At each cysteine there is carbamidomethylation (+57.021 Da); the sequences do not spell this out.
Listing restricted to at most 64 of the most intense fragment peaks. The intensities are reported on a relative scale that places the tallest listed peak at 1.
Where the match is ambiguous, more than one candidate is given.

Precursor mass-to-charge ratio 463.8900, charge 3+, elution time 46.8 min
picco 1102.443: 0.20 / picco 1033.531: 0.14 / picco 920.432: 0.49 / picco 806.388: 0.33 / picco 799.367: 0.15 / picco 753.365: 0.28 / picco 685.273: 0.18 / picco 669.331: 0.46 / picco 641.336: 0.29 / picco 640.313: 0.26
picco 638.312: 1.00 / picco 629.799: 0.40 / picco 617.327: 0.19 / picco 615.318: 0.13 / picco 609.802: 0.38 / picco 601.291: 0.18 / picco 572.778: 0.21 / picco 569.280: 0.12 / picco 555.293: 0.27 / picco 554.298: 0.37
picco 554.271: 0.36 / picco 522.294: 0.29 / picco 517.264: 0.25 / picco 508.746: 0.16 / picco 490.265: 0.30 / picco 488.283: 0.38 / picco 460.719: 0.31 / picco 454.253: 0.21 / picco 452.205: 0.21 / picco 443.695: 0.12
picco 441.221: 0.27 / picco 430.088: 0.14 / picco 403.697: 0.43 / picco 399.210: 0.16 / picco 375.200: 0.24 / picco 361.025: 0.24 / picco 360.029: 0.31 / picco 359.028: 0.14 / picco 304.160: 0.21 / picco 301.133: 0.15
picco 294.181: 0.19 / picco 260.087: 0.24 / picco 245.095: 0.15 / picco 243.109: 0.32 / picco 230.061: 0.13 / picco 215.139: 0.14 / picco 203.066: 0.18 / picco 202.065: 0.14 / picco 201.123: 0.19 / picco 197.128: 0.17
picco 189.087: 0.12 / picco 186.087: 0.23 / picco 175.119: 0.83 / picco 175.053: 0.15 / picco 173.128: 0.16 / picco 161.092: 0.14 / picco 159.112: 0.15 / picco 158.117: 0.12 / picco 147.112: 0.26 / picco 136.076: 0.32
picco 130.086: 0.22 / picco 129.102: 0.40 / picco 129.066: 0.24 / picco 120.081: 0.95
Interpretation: [+43.0058]-AGGQINHDLHER, 99%
Modifications: carbamylation on the N-terminus | Calculated mass: 1388.6545 Da | Share of listed intensity explained: 40% | Residues whose order the peaks leave open: G3-Q4
Labelled peaks: y1+ 175.119, int(GGQ) 243.109, y2+ 304.160, y6++ 403.697, y3+ 441.221, y7-NH3++ 452.205, y7++ 460.719, y8-NH3++ 508.746, y8++ 517.264, y4+ 554.298, y9-NH3++ 572.778, y10-NH3++ 601.291, y10++ 609.802, y11-NH3++ 629.799, y11++ 638.312, y5+ 669.331, y6+ 806.388, y7+ 920.432

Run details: organism=Homo sapiens. Sample details: run type: fraction series; strain: HEK293; material: cells; dose: 250 µg peptide; fraction: 04. Protease used: trypsin. Note that fragmentation was by HCD.